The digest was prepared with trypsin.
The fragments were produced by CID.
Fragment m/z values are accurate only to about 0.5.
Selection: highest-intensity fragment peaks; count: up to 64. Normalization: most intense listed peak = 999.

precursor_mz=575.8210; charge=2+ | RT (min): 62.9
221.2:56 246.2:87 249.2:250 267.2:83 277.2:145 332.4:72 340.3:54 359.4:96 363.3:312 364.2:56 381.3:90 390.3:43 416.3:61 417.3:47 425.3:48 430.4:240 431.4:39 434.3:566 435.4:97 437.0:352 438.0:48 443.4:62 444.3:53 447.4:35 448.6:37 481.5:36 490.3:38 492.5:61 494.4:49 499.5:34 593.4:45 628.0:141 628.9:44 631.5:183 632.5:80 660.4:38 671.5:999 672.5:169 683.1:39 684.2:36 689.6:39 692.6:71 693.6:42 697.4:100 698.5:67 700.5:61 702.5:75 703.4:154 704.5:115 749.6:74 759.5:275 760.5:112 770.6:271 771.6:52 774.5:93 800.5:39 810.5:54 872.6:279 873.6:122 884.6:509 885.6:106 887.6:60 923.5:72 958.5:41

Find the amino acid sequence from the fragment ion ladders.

The precursor appears at m/z 575.8210 with charge 2+; its neutral mass is 1149.627 Da.

The y series goes from the C-terminus, and its starting value is water plus a proton (19.018):
y2 246.2: +227.2 = a gap that may be A + R, or K/Q + V, or L/I + N (this step gives no order)
y3 359.4: +113.2 = L/I
y4 430.4: +71.0 = A
y6 671.5: +241.1 = a gap that may be K/Q + L/I (this step gives no order)
y7 770.6: +99.1 = V
y8 884.6: +114.0 = N
From the final y ion to the full peptide (MH+): 266.0 = a gap that may be E + H (this step gives no order)

For the b series, read from the N-terminus and start from a proton (1.007):
b2 267.2: +266.2 = a gap that may be E + H (this step gives no order)
b3 381.3: +114.1 = N
b5 593.4: +212.1 = a gap that may be D + P, or L/I + V (this step gives no order)

b 593.4 plus y 671.5 differs from the neutral mass plus two protons by 113.3 = L/I
b 593.4 plus y 430.4 differs from the neutral mass plus two protons by 127.8 = K/Q

Partial sequence: <gap 266.2>NVL(K/Q)AL<gap 227.2>. Any L could be I.

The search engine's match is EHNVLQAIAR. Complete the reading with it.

- EH: calculated 266.102, observed 266.2
- AR: calculated 227.138, observed 227.2
Its calculated mass is 1149.625 Da, and the precursor gives 1149.627.

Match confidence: very strong
Assigned peaks: y2 +AR at 246.2 | y3 +I at 359.4 | y4 +A at 430.4 | y6 +LQ at 671.5 | y7 +V at 770.6 | y8 +N at 884.6 | b2 +EH at 267.2 | b3 +N at 381.3 | b5 +VL at 593.4 | b2-H2O at 249.2 | b3-H2O at 363.3 | b6-H2O at 703.4 | b7-H2O at 774.5 | b8-H2O at 887.6 | b9-H2O at 958.5 | y4 isotope at 431.4 | y6 isotope at 672.5 | y7 isotope at 771.6 | y8 isotope at 885.6